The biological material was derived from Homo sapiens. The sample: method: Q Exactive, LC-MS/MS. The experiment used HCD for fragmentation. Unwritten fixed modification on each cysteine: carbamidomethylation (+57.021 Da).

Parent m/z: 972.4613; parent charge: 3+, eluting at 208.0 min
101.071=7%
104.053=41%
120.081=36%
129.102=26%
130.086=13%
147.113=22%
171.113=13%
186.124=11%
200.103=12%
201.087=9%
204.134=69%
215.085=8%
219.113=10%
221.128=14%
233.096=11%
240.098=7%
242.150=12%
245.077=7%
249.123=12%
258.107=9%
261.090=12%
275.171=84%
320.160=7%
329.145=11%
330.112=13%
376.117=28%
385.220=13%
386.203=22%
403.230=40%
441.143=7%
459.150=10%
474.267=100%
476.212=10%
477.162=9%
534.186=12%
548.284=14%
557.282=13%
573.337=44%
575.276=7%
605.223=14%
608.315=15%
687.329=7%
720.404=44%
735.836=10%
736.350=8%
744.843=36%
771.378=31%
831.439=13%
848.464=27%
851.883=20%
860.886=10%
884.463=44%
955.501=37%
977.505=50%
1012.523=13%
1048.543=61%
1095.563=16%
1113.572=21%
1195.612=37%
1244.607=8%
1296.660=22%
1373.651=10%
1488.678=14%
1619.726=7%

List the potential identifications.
{"LGAASAHYIAGTMEDMTFAEQFVAQAGK": "99%"}

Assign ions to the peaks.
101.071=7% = imm. Q
104.053=41% = imm. M
120.081=36% = imm. F
129.102=26% = y1-H2O
130.086=13% = y1-NH3
147.113=22% = y1
171.113=13% = b2
186.124=11% = y2-H2O
200.103=12% = internal-AQ
201.087=9% = internal-AE
204.134=69% = y2
215.085=8% = internal-TM-H2O
219.113=10% = internal-FA
221.128=14% = internal-TF-CO
233.096=11% = internal-TM
240.098=7% = internal-EQ-H2O
242.150=12% = b3
245.077=7% = internal-ED
249.123=12% = internal-TF
258.107=9% = internal-EQ
261.090=12% = internal-ME
275.171=84% = y3
320.160=7% = internal-TFA
329.145=11% = internal-AEQ
330.112=13% = ?
376.117=28% = internal-MED
385.220=13% = y4-H2O
386.203=22% = y4-NH3
403.230=40% = y4
441.143=7% = ?
459.150=10% = ?
474.267=100% = y5
476.212=10% = internal-FAEQ
477.162=9% = internal-TMED
534.186=12% = ?
548.284=14% = b12-H2O++
557.282=13% = b12++
573.337=44% = y6
575.276=7% = ?
605.223=14% = ?
608.315=15% = b7
687.329=7% = b14++
720.404=44% = y7
735.836=10% = b15-H2O++
736.350=8% = ?
744.843=36% = b15++
771.378=31% = b8
831.439=13% = y8-NH3
848.464=27% = y8
851.883=20% = b17-H2O++
860.886=10% = b17++
884.463=44% = b9
955.501=37% = b10
977.505=50% = y9
1012.523=13% = b11
1048.543=61% = y10
1095.563=16% = b12-H2O
1113.572=21% = b12
1195.612=37% = y11
1244.607=8% = b13
1296.660=22% = y12
1373.651=10% = b14
1488.678=14% = b15
1619.726=7% = b16

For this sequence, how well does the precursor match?
From the calculated m/z, 972.4616, an error of -0.3 ppm follows.

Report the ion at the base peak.
The annotation at m/z 474.267 is y5, which stands for the last 5 residues (AQAGK), charge 1+.

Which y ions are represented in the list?
y1, y2, y3, y4, y5, y6, y7, y8, y9, y10, y11 and y12.

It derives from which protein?
11-beta-hydroxysteroid dehydrogenase 1 (HSD11B1, P28845), residues 81 to 108.